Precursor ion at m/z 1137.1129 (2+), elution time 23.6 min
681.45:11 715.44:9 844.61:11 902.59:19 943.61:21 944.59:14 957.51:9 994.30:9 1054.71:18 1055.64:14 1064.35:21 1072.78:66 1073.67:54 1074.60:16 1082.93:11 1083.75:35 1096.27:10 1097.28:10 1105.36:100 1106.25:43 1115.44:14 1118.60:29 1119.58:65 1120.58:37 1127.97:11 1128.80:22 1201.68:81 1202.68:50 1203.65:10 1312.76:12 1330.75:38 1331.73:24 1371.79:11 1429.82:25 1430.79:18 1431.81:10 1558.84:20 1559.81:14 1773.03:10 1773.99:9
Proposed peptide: TGKTITLEVEPSDTIENVKAK (90%)
Molecular formula: C98H169N25O36
Calculated monoisotopic mass: 2272.2162 Da
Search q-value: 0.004
Residues whose order the peaks leave open: T1-K3, T4-I5, T6-L7, P11-D13, T14-A20
Interpreted peaks:
y(11) 1201.68
b(10) 1072.78
b(10) isotope 1073.67
y(11) isotope 1202.68
y(12) 1330.75
y(13) 1429.82
y(12) isotope 1331.73
b(9) 943.61
b(20) 2+ 1064.35
y(14) 1558.84
y(8) 902.59
b(10)-H2O 1054.71
y(13) isotope 1430.79
y(14) isotope 1559.81
b(9) isotope 944.59
y(12)-H2O 1312.76
b(8) 844.61
p-H2O 2+ 1127.97
b(13) 1371.79
y(16) 1773.03
y(16) isotope 1773.99
b(7) 715.44
y(18) 2+ 994.30

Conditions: Source species: Homo sapiens. Digestion of the proteins employed chymotrypsin. Mass spectrometer Orbitrap Fusion Lumos, fragmentation CID. Fragment m/z values are accurate only to about 0.5.